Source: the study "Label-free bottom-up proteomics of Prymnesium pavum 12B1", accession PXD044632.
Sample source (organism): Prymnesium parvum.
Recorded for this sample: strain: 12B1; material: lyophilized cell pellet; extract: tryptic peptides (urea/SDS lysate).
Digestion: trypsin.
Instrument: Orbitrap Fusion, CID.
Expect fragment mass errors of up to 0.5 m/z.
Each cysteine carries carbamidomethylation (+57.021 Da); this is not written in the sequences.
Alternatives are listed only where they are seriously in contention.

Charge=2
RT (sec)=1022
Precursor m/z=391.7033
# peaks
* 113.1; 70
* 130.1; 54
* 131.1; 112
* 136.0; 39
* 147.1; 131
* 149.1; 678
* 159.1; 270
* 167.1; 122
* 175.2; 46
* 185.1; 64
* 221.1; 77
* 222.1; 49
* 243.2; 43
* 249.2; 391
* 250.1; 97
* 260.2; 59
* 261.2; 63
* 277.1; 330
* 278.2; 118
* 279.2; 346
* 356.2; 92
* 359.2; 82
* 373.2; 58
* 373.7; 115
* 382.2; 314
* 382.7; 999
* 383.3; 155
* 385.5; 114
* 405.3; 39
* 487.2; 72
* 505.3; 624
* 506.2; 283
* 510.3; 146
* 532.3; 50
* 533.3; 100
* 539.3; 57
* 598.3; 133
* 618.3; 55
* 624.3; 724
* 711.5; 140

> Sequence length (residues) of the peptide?
The peptide is 7 residues long.

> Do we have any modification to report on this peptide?
Negative.

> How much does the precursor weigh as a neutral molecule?
781.392 Da, from (m/z − 1.00728) × 2.

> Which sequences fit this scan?
ASNSYLK (confident, 99%)

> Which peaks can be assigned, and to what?
y1 at 147.1 | y2 at 260.2 | y4 at 510.3 | y5 at 624.3 | y6 at 711.5 | y6++ at 356.2 | b2 at 159.1 | y1-NH3 at 130.1 | y2-NH3 at 243.2 | y3-H2O at 405.3 | b5-H2O at 505.3 | b6-H2O at 618.3 | a2 at 131.1 | parent-H2O++ at 382.7 | Imm-Y at 136.0 | b5-H2O isotope at 506.2